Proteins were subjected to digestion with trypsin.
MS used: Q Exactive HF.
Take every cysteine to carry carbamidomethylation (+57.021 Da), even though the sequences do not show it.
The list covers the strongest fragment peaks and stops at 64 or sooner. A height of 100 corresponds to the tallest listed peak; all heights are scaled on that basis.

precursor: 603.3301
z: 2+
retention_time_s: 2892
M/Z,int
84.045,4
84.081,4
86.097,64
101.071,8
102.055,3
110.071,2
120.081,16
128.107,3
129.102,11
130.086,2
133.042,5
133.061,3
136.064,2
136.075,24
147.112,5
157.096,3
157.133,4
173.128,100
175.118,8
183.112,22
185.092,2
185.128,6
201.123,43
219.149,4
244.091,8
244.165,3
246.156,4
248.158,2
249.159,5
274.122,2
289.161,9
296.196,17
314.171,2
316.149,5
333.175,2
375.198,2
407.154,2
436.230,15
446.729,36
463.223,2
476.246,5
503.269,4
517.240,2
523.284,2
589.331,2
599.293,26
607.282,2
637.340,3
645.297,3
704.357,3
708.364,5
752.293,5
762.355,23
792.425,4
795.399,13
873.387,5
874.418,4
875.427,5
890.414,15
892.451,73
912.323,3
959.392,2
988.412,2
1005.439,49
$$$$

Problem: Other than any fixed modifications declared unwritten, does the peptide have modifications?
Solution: No, none.

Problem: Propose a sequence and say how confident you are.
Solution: VTIPSANFQTK 0.99

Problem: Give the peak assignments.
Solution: 84.045 = Q-NH3 immonium | 84.081 = K-NH3 immonium | 86.097 = L/I immonium | 101.071 = Q immonium | 120.081 = F immonium | 129.102 = y1-H2O | 130.086 = y1-NH3 | 147.112 = y1 | 157.096 = internal-PS-CO | 173.128 = a2 | 183.112 = b2-H2O | 185.092 = internal-PS | 201.123 = b2 | 248.158 = y2 | 296.196 = b3-H2O | 446.729 = y8^2 | 503.269 = y9^2 | 517.240 = internal-PSANF | 523.284 = y4 | 645.297 = internal-PSANFQ | 708.364 = y6 | 795.399 = y7 | 875.427 = y8-NH3 | 892.451 = y8
Likely interfering peptide: TVDQYYFGGR, 2+, precursor 603.28. Ions: 175.118 = y1 | 289.161 = y3 | 316.149 = b3 | 436.230 = y4 | 599.293 = y5 | 762.355 = y6 | 890.414 = y7 | 1005.439 = y8